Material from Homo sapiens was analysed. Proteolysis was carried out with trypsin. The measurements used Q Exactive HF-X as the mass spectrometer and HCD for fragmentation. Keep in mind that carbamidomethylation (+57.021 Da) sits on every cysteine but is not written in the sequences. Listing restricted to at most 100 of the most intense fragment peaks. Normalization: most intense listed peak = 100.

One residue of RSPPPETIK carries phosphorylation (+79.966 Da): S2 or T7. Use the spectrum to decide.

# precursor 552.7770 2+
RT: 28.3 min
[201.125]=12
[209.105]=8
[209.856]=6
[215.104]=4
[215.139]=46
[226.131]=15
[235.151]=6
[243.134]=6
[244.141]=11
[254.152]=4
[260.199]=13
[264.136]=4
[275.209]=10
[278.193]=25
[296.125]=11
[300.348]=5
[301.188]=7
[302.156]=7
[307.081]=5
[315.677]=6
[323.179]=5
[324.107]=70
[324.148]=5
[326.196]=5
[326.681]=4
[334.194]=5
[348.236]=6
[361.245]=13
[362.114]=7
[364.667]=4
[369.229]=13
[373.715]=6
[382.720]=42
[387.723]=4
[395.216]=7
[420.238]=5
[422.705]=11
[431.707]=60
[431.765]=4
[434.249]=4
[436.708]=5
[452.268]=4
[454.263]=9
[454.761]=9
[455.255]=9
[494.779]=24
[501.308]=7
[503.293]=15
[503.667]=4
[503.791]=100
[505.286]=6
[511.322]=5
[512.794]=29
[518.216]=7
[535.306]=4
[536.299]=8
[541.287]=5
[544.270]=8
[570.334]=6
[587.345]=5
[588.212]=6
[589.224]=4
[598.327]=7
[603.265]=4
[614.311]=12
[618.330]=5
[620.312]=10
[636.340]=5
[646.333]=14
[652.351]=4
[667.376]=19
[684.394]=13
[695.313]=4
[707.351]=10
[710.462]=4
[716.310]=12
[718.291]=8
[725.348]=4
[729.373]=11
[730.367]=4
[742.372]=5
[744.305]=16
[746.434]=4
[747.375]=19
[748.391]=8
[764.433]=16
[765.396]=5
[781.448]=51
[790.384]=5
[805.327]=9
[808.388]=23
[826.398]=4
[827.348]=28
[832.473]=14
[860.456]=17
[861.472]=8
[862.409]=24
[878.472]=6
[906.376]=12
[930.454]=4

The ions b2 at 324.107, b6 at 744.305 and y7 at 781.448 fit S2 and not T7. The modification is assigned to S2: RS(+79.97)PPPETIK.

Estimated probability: 0.99
Fragment matches: 215.14 -> int TI, 226.13 -> b2-H3PO4, 260.20 -> y2, 307.08 -> b2-NH3, 323.18 -> b3-H3PO4, 324.11 -> b2, 361.25 -> y3, 362.11 -> int S(+79.97)PP, 382.72 -> y7-NH3(2+), 420.24 -> b4-H3PO4, 503.79 -> p-H3PO4(2+), 518.22 -> b4, 544.27 -> p-NH3(2+), 587.35 -> y5, 646.33 -> b6-H3PO4, 667.38 -> y6-NH3, 684.39 -> y6, 744.31 -> b6, 747.38 -> b7-H3PO4, 764.43 -> y7-NH3, 781.45 -> y7, 827.35 -> b7-H2O, 860.46 -> b8-H3PO4